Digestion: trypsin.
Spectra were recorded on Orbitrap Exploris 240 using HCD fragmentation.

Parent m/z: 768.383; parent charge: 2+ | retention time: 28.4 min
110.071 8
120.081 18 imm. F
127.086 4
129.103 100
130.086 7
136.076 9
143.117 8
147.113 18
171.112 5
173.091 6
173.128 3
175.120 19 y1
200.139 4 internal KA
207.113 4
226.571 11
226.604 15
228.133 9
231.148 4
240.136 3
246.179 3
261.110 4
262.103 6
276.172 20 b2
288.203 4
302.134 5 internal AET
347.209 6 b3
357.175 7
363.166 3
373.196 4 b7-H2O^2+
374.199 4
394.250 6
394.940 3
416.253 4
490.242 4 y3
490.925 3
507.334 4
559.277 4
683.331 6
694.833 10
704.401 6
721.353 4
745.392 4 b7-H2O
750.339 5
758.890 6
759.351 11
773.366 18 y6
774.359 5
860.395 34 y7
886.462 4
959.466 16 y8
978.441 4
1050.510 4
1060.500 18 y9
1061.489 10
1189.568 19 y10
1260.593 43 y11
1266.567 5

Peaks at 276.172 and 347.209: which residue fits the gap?
It works out to 71.037, which fits alanine (A) (residue mass 71.037).

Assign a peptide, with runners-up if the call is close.
- FKAETVSPGEWER: very strong, 99%

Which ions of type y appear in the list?
y1, y3, y6, y7, y8, y9, y10 and y11.

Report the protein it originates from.
Protein LOW PSII ACCUMULATION 1, chloroplastic (LPA1, Q9SRY4), residues 385 to 397; number of other genes with the same peptide: 2.

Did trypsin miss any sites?
Yes, 1; the enzyme did not cut after K2.